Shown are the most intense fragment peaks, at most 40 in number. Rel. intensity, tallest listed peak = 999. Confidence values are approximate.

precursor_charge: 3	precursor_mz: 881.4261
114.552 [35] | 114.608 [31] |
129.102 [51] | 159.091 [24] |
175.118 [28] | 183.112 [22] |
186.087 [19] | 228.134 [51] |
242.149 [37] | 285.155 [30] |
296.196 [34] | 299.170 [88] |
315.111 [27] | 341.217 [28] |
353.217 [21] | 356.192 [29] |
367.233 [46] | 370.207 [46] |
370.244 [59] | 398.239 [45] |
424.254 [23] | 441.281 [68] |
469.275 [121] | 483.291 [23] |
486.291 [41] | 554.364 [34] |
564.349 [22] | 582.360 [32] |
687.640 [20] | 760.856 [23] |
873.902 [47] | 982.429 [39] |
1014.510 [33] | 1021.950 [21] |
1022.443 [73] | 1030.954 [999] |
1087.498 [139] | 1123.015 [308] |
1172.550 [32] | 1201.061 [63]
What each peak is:
  175.118 y(1) +R
  1014.510 y(8)
  760.856 y(12)++
  873.902 y(14)++ +PE
  982.429 y(16)++ +GC(cam)
  1030.954 y(17)++ +P
  1087.498 y(18)++ +I
  1123.015 y(19)++ +A
  1172.550 y(20)++ +V
  1201.061 y(21)++ +G
  242.149 b(3) +GAL
  299.170 b(4) +G
  398.239 b(5) +V
  469.275 b(6) +A
  582.360 b(7) +I
  1021.950 y(17)-H2O++
  1022.443 y(17)-NH3++
  564.349 b(7)-H2O
  370.244 a(5)
  441.281 a(6)
  554.364 a(7)
  228.134 internal GVA
  315.111 internal PGC(cam)
  341.217 internal ALGV
Candidates, best first:
1. GALGVAIPGC(cam)PETFEEPQEQSNRR (confidence 90%)
Formula: C111H176N34O39S
Calculated mass: 2641.2555 Da
Organism: Glycine max
Residues whose order the peaks leave open: G1-L3, G9-C10, P11-E12, T13-E16, P17-R23

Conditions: Experimental condition: organism: Glycine max; material: soybean protein isolate; extract: alkaline extraction, acid precipitation, soluble at pH 7.2, ultrafiltration 3 kDa. Peptides were generated by digestion with trypsin. Note that the data were acquired on Orbitrap Exploris 480 with HCD fragmentation.